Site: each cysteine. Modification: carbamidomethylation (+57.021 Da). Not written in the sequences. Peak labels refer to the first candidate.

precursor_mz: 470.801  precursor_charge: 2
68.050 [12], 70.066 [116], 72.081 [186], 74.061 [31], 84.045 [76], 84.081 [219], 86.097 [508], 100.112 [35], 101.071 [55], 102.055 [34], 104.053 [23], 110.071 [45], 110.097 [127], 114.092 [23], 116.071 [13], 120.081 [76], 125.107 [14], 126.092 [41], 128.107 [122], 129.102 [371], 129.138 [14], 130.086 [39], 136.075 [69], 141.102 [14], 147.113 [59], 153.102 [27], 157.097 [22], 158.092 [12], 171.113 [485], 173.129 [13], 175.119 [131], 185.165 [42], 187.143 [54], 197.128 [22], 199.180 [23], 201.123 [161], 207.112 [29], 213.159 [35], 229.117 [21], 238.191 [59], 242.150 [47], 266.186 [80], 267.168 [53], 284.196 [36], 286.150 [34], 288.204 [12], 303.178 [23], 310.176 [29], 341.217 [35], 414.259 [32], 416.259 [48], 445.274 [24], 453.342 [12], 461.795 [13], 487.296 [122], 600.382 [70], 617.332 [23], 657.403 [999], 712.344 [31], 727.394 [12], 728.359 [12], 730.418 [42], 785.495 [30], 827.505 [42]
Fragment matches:
175.119 y1
303.178 y2
416.259 y3
487.296 y4
600.382 y5
657.403 y6
827.505 y7
414.259 y7++
284.196 b2
341.217 b3
158.092 y1-NH3
286.150 y2-NH3
266.186 b2-H2O
267.168 b2-NH3
461.795 prec-H2O++
171.113 int. GL
242.150 int. LQ
84.045 imm. Q-NH3
86.097 imm. L/I
101.071 imm. Q
126.092 imm. K(ac)-NH3
Possible peptides:
* LK[+42.0106]GLALQR: 0.45
* [+42.0106]-LKGLALQR: 0.40
These differ only in where the modification sits.

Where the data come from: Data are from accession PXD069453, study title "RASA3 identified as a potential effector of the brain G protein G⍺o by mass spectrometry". The sample derives from Mus musculus. Sample conditions: material: whole brain lysate immunoprecipitate; treatment: control IgG IP; extract: gel plug in-gel tryptic digest. Cleaved with trypsin. Note that the instrument was Q Exactive Plus.